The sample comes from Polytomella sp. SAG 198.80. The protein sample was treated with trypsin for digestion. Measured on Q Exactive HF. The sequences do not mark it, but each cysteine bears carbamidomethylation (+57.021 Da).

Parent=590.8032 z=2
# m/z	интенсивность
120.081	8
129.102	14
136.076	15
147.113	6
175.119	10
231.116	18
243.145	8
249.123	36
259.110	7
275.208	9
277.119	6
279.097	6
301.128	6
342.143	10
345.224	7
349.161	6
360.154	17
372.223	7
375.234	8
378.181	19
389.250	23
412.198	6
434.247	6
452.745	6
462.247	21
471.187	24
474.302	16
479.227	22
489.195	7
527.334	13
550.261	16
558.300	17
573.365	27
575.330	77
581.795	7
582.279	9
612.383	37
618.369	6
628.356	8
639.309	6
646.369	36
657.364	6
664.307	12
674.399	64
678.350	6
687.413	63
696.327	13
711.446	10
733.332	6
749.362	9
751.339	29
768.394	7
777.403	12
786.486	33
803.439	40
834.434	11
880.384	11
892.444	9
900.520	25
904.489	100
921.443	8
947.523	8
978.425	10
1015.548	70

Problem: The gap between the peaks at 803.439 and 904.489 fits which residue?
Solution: They sit 101.050 apart, and that matches threonine (T) (residue mass 101.048).

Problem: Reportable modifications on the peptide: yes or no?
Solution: Negative.

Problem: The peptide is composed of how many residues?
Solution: Number of residues: 9.

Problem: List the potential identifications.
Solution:
1. EFTEVWNKK (confident)

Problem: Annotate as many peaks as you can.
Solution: y7 (904.489); y4 (575.330); y5 (674.399); y6 (803.439); a2 (249.123); y3 (389.250); b3-H2O (360.154); y4-NH3 (558.300); y1-H2O (129.102); y2 (275.208); imm. F (120.081); parent-H2O++ (581.795); b2-H2O (259.110); y3-NH3 (372.223); b4-H2O (489.195); y7++ (452.745); b2 (277.119); y1 (147.113)
Another precursor seems to contribute: YDNVNVVTVR, 2+, precursor 589.81. Ions: y1 (175.119); b2 (279.097); y3 (375.234); y4 (474.302); y6 (687.413); y7 (786.486); y8 (900.520); y9 (1015.548)